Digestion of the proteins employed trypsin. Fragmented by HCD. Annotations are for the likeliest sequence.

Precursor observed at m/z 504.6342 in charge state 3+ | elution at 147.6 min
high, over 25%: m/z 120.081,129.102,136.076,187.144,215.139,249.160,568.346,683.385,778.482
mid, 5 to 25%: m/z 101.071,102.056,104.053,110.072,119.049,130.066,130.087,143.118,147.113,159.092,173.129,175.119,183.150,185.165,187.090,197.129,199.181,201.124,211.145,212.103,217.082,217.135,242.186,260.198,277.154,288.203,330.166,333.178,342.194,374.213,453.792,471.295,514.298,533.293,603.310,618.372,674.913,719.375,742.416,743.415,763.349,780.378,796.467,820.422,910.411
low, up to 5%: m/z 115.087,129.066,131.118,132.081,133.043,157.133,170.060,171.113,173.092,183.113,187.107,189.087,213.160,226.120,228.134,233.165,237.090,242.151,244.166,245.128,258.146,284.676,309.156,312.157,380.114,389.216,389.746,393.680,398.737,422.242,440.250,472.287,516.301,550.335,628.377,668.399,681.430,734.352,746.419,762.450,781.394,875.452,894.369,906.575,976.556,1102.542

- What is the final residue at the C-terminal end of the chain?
  Lysine, i.e. K.

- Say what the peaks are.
  y1: 147.113
y2: 260.198
y4: 471.295
y5: 568.346
y5 2+: 284.676
y6: 681.430
y7: 778.482
y7 2+: 389.746
y8: 906.575
y8 2+: 453.792
y11 2+: 618.372
y12 2+: 674.913
b2: 277.154
y1-H2O: 129.102
y1-NH3: 130.087
y2-H2O: 242.186
a2: 249.160
internal PPN: 309.156
internal LTD-H2O: 312.157
internal LTD: 330.166
internal LPPN: 422.242
imm. Y: 136.076

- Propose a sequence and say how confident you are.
  1. YLTDIKPLPPNIK | almost certain

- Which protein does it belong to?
  Protein AMN1 homolog (AMN1, Q8IY45), residues 25 to 37.

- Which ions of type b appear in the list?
  b2.

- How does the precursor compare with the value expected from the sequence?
  The calculated m/z equals 504.6326; accordingly, the error equals +3.2 ppm.

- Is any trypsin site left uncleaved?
  No, none.